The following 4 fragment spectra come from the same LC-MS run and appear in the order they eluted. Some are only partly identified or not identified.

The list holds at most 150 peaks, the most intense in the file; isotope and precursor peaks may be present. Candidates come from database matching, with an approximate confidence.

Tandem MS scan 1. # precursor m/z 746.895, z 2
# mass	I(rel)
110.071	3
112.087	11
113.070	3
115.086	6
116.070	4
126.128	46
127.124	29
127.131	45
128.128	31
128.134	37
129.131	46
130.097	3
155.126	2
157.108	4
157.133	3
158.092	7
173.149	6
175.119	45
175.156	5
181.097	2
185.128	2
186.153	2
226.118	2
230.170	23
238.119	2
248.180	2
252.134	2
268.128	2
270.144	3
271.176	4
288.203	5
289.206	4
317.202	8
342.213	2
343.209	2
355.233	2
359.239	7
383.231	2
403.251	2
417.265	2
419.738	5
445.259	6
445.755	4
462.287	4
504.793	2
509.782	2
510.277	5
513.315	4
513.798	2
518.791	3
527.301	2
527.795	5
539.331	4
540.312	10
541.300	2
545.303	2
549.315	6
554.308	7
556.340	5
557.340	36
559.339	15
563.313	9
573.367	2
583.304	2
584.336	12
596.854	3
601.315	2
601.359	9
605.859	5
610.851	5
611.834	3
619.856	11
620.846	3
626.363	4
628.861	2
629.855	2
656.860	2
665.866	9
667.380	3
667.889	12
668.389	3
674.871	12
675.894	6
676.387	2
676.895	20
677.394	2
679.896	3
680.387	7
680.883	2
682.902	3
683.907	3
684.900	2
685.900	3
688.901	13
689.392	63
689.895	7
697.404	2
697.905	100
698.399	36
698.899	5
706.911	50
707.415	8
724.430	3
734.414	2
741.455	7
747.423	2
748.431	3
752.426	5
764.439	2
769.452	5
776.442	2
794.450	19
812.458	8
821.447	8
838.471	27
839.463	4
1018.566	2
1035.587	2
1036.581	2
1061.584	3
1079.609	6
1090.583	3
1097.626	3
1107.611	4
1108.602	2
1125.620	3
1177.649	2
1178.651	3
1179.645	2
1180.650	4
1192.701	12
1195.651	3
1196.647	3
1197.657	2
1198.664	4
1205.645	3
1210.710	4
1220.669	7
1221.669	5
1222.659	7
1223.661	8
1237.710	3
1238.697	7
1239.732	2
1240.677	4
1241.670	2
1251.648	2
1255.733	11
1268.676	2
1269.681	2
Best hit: [+229.1629]-SQRPAS[+79.9663]PTAIR
ID confidence: near certain, 99%
What each peak is:
175.12	y1+ +R
288.20	y2+ +I
359.24	y3+ +A
557.34	y5+ +PT
317.20	b1+ +[+229.1629]-S
445.26	b2+ +Q
601.36	b3+ +R
769.45	b5+ +PA
157.11	y1-H2O+
158.09	y1-NH3+
271.18	y2-NH3+
342.21	y3-NH3+
539.33	y5-H2O+
540.31	y5-NH3+
626.36	y6-H3PO4+
697.40	y7-H3PO4+
794.45	y8-H3PO4+
584.34	b3-NH3+
752.43	b5-NH3+
838.47	b6-H3PO4+
419.74	b6-H3PO4++
1036.58	b8-H3PO4+
518.79	b8-H3PO4++
1107.61	b9-H3PO4+
554.31	b9-H3PO4++
610.85	b10-H3PO4++
417.27	a2+
573.37	a3+
741.46	a5+
697.91	precursor-H3PO4++
252.13	int(PTA-H2O)
270.14	int(PTA)
383.23	int(PTAI)
112.09	imm. R-NH3
230.17	intact tag
126.13	reporter
127.12	reporter
127.13	reporter
128.13	reporter
128.13	reporter
129.13	reporter

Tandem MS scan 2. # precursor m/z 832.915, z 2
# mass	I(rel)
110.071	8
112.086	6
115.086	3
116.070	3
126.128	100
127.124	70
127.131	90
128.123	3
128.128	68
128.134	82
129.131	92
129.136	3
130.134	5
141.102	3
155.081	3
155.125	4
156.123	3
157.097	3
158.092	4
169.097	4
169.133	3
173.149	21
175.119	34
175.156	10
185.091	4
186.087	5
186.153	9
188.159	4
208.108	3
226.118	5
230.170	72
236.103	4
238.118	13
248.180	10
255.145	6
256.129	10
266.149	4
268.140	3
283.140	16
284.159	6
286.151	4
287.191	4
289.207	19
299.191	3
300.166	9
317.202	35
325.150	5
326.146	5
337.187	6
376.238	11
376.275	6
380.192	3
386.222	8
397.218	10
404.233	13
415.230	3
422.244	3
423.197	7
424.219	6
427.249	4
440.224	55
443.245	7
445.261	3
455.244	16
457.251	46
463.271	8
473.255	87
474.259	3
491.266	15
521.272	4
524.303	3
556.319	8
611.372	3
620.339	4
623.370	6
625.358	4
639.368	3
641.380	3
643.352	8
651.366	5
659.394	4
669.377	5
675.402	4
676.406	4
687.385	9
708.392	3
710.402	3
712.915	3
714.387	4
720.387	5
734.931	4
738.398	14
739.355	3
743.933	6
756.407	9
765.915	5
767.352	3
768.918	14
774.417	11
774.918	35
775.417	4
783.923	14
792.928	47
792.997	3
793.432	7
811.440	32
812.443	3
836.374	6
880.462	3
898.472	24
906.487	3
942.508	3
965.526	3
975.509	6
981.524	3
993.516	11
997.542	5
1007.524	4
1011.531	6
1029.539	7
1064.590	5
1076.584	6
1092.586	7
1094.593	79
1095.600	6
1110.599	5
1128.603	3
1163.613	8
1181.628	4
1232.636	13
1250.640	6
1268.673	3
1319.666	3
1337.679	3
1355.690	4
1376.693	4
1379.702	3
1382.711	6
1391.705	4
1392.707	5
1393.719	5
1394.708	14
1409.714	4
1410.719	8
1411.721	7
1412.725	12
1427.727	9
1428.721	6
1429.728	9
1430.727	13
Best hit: [+229.1629]-SSS[+79.9663]PVSPASVPGQR
ID confidence: near certain, 98%
What each peak is:
175.12	y1+ +R
457.25	y4+ +PGQ
556.32	y5+ +V
643.35	y6+ +S
714.39	y7+ +A
811.44	y8+ +P
898.47	y9+ +S
997.54	y10+ +V
1094.59	y11+ +P
317.20	b1+ +[+229.1629]-S
404.23	b2+ +S
767.35	b5+ +S[+79.9663]PV
158.09	y1-NH3+
286.15	y2-NH3+
440.22	y4-NH3+
397.22	y8-H2O++
880.46	y9-H2O+
1076.58	y11-H2O+
1163.61	y12-H3PO4+
1250.64	y13-H3PO4+
386.22	b2-H2O+
473.26	b3-H3PO4+
669.38	b5-H3PO4+
756.41	b6-H3PO4+
836.37	b6-H2O+
1011.53	b9-H3PO4+
1110.60	b10-H3PO4+
289.21	a1+
376.24	a2+
739.36	a5+
783.92	precursor-H3PO4++
141.10	int(PA-CO)
155.08	int(PG)
157.10	int(SP-CO)
169.10	int(PA)
185.09	int(SP)
186.09	int(GQ)
238.12	int(SPA-H2O)
256.13	int(SPA)
266.15	int(PVS-H2O)
283.14	int(PGQ)
284.16	int(PVS)
112.09	imm. R-NH3
230.17	intact tag
126.13	reporter
127.12	reporter
127.13	reporter
128.12	reporter
128.13	reporter
128.13	reporter
129.13	reporter
129.14	reporter
130.13	reporter
474.26	b3-H3PO4+ isotope
812.44	y8+ isotope
1095.60	y11+ isotope

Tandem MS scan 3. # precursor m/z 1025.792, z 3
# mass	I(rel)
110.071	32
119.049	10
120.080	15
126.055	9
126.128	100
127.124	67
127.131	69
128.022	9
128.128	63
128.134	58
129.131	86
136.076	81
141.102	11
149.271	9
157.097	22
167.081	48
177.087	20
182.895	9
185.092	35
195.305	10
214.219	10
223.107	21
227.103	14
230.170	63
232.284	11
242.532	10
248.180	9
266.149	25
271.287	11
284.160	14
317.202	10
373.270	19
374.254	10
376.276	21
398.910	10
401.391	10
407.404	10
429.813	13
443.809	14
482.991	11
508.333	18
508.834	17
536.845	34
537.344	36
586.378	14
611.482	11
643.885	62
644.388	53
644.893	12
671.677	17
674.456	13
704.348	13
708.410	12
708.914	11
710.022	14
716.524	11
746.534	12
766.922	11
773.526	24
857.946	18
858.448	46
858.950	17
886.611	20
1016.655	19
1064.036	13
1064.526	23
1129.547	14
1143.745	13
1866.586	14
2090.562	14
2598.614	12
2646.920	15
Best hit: [+229.1629]-K[+229.1629]SVIEGVDEDS[+79.9663]DISDDEPS[+79.9663]VYSA via the M+1 peak
ID confidence: likely, 70%
Lower-ranked matches: [+229.1629]-K[+229.1629]SVIEGVDEDS[+79.9663]DIS[+79.9663]DDEPSVYSA via the M+1 peak (long shot, 10%); [+229.1629]-K[+229.1629]SVIEGVDEDS[+79.9663]DISDDEPSVY[+79.9663]SA via the M+1 peak (long shot, 5%); [+229.1629]-K[+229.1629]SVIEGVDEDSDIS[+79.9663]DDEPS[+79.9663]VYSA via the M+1 peak (long shot, 5%)
Positional isomers that this scan does not fully resolve.
What each peak is for the leading candidate:
177.09	y2+ +SA
674.46	b2+ +[+229.1629]-K[+229.1629]S
773.53	b3+ +V
886.61	b4+ +I
443.81	b4++
508.33	b5++ +E
536.85	b6++ +G
586.38	b7++ +V
643.89	b8++ +D
708.41	b9++ +E
1064.53	b15++
857.95	b12-H3PO4++
136.08	imm. Y
230.17	intact tag
126.13	reporter
127.12	reporter
127.13	reporter
128.13	reporter
128.13	reporter
129.13	reporter
508.83	b5++ isotope
537.34	b6++ isotope
644.39	b8++ isotope
644.89	b8++ 2nd isotope
708.91	b9++ isotope
858.45	b12-H3PO4++ isotope
858.95	b12-H3PO4++ 2nd isotope

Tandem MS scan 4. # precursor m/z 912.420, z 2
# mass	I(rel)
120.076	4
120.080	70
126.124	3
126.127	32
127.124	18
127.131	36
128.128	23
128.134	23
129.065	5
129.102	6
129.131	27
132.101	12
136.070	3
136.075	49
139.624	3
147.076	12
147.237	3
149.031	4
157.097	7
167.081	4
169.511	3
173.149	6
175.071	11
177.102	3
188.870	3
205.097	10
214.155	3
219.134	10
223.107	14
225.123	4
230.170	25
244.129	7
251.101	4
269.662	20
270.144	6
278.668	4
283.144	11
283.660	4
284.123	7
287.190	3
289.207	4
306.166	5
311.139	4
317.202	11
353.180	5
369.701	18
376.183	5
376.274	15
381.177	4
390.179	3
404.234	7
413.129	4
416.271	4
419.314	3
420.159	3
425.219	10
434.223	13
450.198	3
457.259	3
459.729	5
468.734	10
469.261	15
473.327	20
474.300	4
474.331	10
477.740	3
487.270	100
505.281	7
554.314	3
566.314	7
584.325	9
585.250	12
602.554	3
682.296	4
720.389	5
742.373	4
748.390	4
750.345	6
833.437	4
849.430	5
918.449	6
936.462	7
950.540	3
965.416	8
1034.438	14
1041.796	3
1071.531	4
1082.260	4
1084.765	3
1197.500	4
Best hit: [+229.1629]-SST[+79.9663]PPGESYFGVSSL
ID confidence: near certain, 98%
What each peak is:
132.10	y1+ +L
219.13	y2+ +S
306.17	y3+ +S
317.20	b1+ +[+229.1629]-S
404.23	b2+ +S
585.25	b3+ +T[+79.9663]
682.30	b4+ +P
965.42	b7+ +PGE
487.27	b3-H3PO4+
584.33	b4-H3PO4+
1034.44	b8-H2O+
1197.50	b9-H2O+
289.21	a1+
129.10	int(GV-CO)
147.08	int(SS-CO)
157.10	int(GV)
175.07	int(SS)
177.10	int(FG-CO)
205.10	int(FG)
223.11	int(SY-CO)
244.13	int(GVS)
251.10	int(SY)
283.14	int(YF-CO)
284.12	int(PGE)
311.14	int(YF)
381.18	int(PPGE)
120.08	imm. F
136.08	imm. Y
230.17	intact tag
126.12	reporter
126.13	reporter
127.12	reporter
127.13	reporter
128.13	reporter
128.13	reporter
129.13	reporter

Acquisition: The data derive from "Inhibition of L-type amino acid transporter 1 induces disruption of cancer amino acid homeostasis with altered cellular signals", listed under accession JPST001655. Sample organism: Homo sapiens. Phosphoproteomics of three human biliary tract cancer cell lines treated briefly with the LAT1 inhibitor JPH203 versus untreated controls. Cells were treated for 15 or 30 minutes to find immediate phosphorylation signaling changes. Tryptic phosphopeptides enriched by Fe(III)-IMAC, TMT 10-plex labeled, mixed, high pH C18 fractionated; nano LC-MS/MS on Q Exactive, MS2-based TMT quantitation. The sample: material: biliary tract cancer cells; strain: KKU-100; time: 15 min; extract: Fe(III)-IMAC phosphopeptide enrichment. Proteins were subjected to digestion with trypsin. The spectra were recorded on Q Exactive.